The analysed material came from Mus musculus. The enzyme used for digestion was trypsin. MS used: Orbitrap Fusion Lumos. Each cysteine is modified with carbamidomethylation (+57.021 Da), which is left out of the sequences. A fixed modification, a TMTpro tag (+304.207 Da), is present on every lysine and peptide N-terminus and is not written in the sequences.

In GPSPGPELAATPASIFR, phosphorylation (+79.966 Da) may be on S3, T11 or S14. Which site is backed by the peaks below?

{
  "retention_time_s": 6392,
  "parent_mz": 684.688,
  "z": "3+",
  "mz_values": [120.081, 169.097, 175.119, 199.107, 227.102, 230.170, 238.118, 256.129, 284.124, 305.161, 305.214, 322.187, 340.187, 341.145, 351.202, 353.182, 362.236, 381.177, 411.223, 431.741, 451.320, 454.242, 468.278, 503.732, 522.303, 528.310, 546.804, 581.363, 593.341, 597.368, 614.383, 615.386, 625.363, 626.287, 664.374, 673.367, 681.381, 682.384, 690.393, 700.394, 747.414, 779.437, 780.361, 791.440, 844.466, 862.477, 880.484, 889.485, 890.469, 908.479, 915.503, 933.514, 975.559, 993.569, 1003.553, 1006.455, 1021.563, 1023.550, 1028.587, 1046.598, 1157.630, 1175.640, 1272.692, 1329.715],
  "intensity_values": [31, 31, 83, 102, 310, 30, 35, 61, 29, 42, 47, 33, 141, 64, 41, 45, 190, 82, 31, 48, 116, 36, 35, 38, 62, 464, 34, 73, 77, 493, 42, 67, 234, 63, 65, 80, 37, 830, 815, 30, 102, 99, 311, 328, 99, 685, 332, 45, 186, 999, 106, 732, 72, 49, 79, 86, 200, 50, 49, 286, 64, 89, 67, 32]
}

The site is S3: GPS[Phospho]PGPELAATPASIFR. Localization to S3 is in line with y7 at 791.440, y8 at 862.477 and y9 at 933.514; localization to T11 is not. Placement on S3 fits y6 at 690.393, y8 at 862.477 and y9 at 933.514; placement on S14 does not.

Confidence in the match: 99%
Fragment matches:
  175.12 y1
  322.19 y2
  522.30 y4
  593.34 y5
  690.39 y6
  791.44 y7
  862.48 y8
  431.74 y8^2
  933.51 y9
  1046.60 y10
  1175.64 y11
  1272.69 y12
  1329.72 y13
  362.24 b1
  626.29 b3
  780.36 b5
  1006.46 b7
  305.16 y2-NH3
  673.37 y6-NH3
  844.47 y8-H2O
  915.50 y9-H2O
  1028.59 y10-H2O
  1157.63 y11-H2O
  528.31 b3-H3PO4
  625.36 b4-H3PO4
  682.38 b5-H3PO4
  779.44 b6-H3PO4
  908.48 b7-H3PO4
  1021.56 b8-H3PO4
  169.10 internal PA
  199.11 internal TP
  227.10 internal PE
  238.12 internal PAS-H2O
  256.13 internal PAS
  284.12 internal GPE
  340.19 internal PEL
  381.18 internal PGPE
  411.22 internal PELA
  120.08 imm. F
  305.21 cleaved tag